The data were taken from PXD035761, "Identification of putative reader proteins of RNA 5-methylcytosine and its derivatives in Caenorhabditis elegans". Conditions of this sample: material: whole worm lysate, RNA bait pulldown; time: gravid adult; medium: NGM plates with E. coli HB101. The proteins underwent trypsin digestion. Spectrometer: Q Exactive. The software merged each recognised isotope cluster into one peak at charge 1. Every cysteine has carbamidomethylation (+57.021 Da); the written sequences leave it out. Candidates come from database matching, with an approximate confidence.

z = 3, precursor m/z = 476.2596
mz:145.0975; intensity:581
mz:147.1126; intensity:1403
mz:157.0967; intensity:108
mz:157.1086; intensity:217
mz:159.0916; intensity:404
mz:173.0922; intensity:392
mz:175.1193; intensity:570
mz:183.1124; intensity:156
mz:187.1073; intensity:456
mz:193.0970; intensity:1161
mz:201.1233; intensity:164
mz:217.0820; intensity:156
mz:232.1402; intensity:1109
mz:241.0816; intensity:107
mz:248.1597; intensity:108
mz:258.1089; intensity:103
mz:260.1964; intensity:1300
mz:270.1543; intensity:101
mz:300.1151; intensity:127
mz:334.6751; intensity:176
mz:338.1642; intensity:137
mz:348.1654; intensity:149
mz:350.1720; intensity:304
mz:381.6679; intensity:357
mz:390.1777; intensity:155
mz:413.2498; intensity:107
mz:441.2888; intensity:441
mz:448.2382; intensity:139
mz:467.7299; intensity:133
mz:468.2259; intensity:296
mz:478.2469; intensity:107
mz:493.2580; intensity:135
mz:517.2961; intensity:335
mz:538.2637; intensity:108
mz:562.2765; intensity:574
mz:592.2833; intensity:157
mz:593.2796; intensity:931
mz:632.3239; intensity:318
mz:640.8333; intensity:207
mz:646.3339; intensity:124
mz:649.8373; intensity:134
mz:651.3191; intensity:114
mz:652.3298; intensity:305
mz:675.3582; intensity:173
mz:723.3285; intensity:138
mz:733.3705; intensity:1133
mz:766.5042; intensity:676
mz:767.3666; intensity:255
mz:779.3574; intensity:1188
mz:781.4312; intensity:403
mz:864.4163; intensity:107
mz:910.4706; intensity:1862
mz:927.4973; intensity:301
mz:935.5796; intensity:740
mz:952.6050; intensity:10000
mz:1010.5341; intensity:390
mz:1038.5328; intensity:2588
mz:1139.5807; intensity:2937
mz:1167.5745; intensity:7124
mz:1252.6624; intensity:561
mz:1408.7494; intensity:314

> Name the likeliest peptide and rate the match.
{"RRPEEIEQELK": "99%"}

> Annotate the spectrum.
147.1126 is y1, 157.1086 is b2++, 260.1964 is y2, 270.1543 is b4++, 334.6751 is b5++, 517.2961 is y4, 632.3239 is b10-NH3++, 640.8333 is b10++, 646.3339 is y5, 651.3191 is b5-NH3, 781.4312 is b6, 910.4706 is b7, 1010.5341 is a8, 1038.5328 is b8, 1139.5807 is a9, 1167.5745 is b9, 1252.6624 is y10-H2O

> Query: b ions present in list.
b2, b4, b5, b6, b7, b8, b9 and b10.

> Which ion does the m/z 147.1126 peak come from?
m/z 147.1126 = y1; the last residue (K), charge 1+.